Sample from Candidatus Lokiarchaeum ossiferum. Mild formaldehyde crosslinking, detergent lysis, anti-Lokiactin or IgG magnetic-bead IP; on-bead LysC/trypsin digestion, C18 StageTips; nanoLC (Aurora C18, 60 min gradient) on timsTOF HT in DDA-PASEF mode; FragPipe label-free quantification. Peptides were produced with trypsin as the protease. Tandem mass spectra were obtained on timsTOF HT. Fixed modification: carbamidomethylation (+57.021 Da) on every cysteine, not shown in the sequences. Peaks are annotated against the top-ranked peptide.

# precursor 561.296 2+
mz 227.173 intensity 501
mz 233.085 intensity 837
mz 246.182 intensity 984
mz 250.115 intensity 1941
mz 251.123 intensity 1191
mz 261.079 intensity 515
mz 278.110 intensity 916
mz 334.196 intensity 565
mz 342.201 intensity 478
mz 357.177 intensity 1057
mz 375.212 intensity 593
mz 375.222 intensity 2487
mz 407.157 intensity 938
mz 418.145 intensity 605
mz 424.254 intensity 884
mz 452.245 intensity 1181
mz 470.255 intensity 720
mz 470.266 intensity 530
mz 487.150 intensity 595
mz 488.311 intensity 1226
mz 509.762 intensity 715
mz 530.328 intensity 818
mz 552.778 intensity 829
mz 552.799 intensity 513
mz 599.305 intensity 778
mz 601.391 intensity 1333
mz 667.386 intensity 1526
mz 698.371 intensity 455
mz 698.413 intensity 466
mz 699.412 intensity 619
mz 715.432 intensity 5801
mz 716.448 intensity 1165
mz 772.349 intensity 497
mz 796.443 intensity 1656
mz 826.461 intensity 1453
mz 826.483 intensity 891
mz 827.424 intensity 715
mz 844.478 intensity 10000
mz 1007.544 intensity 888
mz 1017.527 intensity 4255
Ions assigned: 844.478: y7; 715.432: y6; 375.222: y3; 250.115: a2; 826.461: y7-H2O; 601.391: y5; 488.311: y4; 357.177: int. ENL; 246.182: y2; 407.157: b3; 278.110: b2; 1007.544: y8; 552.778: p-NH3++; 342.201: int. LEV; 698.413: y6-NH3
Rank 1: NYENLLEVK
Confidence in the match: very strong, 99%
Other contenders: -
PTMs: none
Backbone bonds with an ion: 7 of 8
Neutral mass: 1120.577 Da